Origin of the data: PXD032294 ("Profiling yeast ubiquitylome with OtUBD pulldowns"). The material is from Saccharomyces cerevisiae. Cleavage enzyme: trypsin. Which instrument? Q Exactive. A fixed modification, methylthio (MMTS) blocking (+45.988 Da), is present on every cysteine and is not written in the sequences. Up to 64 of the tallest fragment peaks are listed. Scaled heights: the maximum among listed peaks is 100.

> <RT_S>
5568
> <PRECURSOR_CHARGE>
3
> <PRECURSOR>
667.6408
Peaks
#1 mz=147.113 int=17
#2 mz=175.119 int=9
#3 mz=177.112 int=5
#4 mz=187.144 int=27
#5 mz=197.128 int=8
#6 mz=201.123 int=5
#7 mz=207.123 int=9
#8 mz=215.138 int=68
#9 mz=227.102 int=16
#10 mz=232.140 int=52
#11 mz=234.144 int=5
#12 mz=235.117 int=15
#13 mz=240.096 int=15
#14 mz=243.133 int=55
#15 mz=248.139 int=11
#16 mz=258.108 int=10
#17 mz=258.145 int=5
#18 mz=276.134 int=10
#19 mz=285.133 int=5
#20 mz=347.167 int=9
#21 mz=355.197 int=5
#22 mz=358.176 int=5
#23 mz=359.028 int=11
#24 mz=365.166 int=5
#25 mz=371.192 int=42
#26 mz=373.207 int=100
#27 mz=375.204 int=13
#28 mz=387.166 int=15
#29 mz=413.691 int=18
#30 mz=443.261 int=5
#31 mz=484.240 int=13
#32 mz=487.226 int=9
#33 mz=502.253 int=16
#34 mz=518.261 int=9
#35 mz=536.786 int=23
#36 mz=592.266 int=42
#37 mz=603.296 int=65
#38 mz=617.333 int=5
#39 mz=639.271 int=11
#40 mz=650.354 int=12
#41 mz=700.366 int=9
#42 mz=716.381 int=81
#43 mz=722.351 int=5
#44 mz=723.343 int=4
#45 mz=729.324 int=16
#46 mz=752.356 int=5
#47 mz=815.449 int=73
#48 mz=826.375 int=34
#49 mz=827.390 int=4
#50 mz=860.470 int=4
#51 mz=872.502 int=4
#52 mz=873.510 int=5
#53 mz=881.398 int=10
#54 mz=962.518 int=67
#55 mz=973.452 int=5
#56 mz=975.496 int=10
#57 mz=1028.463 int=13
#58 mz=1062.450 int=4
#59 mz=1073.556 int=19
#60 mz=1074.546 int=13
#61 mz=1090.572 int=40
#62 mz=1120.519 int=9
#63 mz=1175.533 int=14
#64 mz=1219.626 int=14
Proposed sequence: LTDDGHLEFFPHSSAN(deam)GR
ID confidence: near certain, 99%
PTMs: deamidation on N16
Mass error: -0.9 ppm
Bonds covered: 11 of 17
Protein: Eukaryotic translation initiation factor 4E (CDC33, P07260)
Location: 188-205
Protein's organism: Saccharomyces cerevisiae
Observed mass: 1999.901 Da
Order not fixed by the main ion series: L1-T2, D3-H6, S13-A15
Ions assigned: 175.119 y1 | 232.140 y2 | 347.167 y3 | 592.266 y6 | 729.324 y7 | 365.166 y7++ | 826.375 y8 | 413.691 y8++ | 973.452 y9 | 487.226 y9++ | 1120.519 y10 | 215.138 b2 | 639.271 b6 | 752.356 b7 | 881.398 b8 | 1028.463 b9 | 1175.533 b10 | 197.128 b2-H2O | 187.144 a2